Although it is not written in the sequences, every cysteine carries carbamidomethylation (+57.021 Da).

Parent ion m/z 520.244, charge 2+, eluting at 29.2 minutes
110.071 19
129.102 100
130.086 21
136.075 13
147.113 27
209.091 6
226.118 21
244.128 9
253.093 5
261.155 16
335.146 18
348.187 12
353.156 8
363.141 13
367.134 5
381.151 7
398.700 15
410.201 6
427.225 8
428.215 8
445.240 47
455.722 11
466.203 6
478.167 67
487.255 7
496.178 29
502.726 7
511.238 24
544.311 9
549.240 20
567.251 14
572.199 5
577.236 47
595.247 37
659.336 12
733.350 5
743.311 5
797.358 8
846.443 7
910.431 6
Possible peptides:
#1 EGGHDVPSNK: 99%
Modifications: none; Formula: C42H66N14O17; Explained intensity: 81%; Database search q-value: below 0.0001; Protein match: F-box-like/WD repeat-containing protein TBL1X (Tbl1x, Q9QXE7); Position in protein: 230-239; Taxon: Mus musculus; Order not fixed by the main ion series: none
Peaks accounted for:
110.071 19 Imm-H
129.102 100 y1-H2O
130.086 21 y1-NH3
136.075 13 ?
147.113 27 y1
209.091 6 ?
226.118 21 ?
244.128 9 y2-NH3
253.093 5 internal-HD
261.155 16 y2
335.146 18 ?
348.187 12 y3
353.156 8 a4
363.141 13 b4-H2O
367.134 5 internal-GGHD
381.151 7 b4
398.700 15 y7(2+)
410.201 6 ?
427.225 8 y4-H2O
428.215 8 y4-NH3
445.240 47 y4
455.722 11 y9(2+)
466.203 6 ?
478.167 67 b5-H2O
487.255 7 ?
496.178 29 b5
502.726 7 ?
511.238 24 parent-H2O(2+)
544.311 9 y5
549.240 20 ?
567.251 14 a6
572.199 5 ?
577.236 47 b6-H2O
595.247 37 b6
659.336 12 y6
733.350 5 ?
743.311 5 ?
797.358 8 ?
846.443 7 ?
910.431 6 y9

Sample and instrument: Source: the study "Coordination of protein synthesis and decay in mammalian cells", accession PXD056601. The sample derives from Mus musculus. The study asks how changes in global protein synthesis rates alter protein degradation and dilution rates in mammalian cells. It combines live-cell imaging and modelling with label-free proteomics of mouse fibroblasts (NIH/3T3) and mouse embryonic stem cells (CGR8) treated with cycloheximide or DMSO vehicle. Enzyme: trypsin. Mass spectrometer: Orbitrap Exploris 480. Fragmentation method: HCD.